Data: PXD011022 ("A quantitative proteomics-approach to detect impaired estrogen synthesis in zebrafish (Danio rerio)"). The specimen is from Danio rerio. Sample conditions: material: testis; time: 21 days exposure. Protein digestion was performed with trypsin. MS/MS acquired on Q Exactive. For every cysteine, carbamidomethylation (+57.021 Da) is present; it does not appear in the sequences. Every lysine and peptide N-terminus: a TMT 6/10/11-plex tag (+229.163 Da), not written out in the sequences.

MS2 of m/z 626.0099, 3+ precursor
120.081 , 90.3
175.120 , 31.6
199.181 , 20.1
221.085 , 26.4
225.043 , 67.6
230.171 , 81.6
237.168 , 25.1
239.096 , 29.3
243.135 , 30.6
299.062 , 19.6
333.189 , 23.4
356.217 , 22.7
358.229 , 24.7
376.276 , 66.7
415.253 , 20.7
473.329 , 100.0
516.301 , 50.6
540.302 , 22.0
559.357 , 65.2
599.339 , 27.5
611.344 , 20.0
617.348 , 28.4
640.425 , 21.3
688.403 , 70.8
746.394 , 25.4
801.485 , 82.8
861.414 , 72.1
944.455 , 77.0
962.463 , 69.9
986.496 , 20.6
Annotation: 801.485 y7, 230.171 cleaved tag, 944.455 b8-H2O, 861.414 b7, 688.403 y6, 962.463 b8, 559.357 y5, 516.301 b4, 175.120 y1, 243.135 int. IE, 617.348 b5, 599.339 b5-H2O, 746.394 b6, 358.229 b2, 333.189 y3, 356.217 int. LIE, 415.253 b3
Possible peptides:
1. GAGTTEDTLIEILASR (confidence 99%)
Theoretical neutral mass: 1875.0152 Da
Share of listed intensity explained: 60%
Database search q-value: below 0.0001
Source protein: Annexin A1a isoform X1 (anxa1a, A0A8M3AS99)
Position in protein: 124-139
Measured neutral mass: 1875.008 Da